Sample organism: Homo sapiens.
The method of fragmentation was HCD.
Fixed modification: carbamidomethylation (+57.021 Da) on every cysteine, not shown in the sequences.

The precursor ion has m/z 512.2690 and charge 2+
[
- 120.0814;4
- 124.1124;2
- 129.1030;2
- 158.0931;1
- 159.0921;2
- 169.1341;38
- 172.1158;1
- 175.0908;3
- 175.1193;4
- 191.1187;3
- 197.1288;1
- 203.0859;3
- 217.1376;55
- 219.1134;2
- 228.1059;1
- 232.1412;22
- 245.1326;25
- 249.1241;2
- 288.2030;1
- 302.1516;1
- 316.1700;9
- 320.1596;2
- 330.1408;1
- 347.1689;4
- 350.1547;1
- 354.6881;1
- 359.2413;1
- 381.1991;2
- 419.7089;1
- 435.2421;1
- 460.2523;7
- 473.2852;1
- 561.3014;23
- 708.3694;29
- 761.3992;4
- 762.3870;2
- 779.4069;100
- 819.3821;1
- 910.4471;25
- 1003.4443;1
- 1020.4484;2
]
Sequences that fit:
- IMAFTLDGR: 0.99
Elemental formula: C45H74N12O13S
Mass error: +1.5 ppm
Backbone bonds with an ion: 8 of 8
From protein: Soluble calcium-activated nucleotidase 1 (CANT1, Q8WVQ1)
Location: 374-382
Order taken from the database: none
Fragment matches:
175.1193	y1
232.1412	y2
347.1689	y3
460.2523	y4
561.3014	y5
708.3694	y6
354.6881	y6^2
779.4069	y7
910.4471	y8
245.1326	b2
316.1700	b3
158.0931	y1-NH3
330.1408	y3-NH3
761.3992	y7-H2O
762.3870	y7-NH3
381.1991	y7-H2O^2
217.1376	a2
175.0908	internal MA-CO
191.1187	internal AF-CO
203.0859	internal MA
219.1134	internal AF
249.1241	internal FT
302.1516	internal AFT-H2O
320.1596	internal AFT
350.1547	internal MAF
120.0814	imm. F